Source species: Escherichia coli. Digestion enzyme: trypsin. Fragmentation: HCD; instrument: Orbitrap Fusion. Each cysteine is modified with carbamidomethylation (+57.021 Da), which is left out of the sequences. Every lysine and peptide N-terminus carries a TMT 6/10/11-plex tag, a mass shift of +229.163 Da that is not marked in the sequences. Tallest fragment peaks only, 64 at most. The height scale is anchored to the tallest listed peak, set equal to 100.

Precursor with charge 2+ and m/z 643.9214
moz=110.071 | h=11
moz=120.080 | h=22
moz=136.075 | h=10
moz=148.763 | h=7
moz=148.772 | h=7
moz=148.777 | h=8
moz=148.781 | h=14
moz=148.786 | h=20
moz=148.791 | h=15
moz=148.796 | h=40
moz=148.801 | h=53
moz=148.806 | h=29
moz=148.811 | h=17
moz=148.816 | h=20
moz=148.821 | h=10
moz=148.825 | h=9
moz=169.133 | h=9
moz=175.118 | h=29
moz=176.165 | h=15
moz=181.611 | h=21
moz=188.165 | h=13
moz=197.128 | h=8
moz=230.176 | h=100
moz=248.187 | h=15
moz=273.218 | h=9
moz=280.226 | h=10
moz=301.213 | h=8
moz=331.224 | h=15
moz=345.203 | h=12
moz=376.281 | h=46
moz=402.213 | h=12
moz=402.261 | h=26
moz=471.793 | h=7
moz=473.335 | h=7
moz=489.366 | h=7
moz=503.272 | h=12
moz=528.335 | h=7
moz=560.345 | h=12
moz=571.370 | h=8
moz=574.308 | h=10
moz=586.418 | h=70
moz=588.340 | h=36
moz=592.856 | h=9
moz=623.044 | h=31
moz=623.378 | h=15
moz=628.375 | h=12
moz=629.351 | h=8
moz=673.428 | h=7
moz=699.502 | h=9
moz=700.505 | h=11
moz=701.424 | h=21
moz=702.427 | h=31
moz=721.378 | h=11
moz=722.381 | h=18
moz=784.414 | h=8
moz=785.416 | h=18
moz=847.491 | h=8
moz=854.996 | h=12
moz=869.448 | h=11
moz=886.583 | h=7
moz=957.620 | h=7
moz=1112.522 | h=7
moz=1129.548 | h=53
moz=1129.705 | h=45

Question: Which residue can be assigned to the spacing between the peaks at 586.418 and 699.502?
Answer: Gap: 113.084 | Match: leucine or isoleucine (L/I) | Residue mass: 113.084

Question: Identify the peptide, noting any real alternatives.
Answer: TAWIPLK
Match confidence: very high

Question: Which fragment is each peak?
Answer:
331.224,b1
376.281,y1
402.261,b2
489.366,y2
560.345,a3
586.418,y3
588.340,b3
673.428,a4
699.502,y4
701.424,b4

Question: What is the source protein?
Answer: Uncharacterized protein YgiM (ygiM, P0ADU0), residues 77 to 83.

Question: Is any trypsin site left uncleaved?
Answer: No.

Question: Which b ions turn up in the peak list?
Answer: b1, b2, b3 and b4.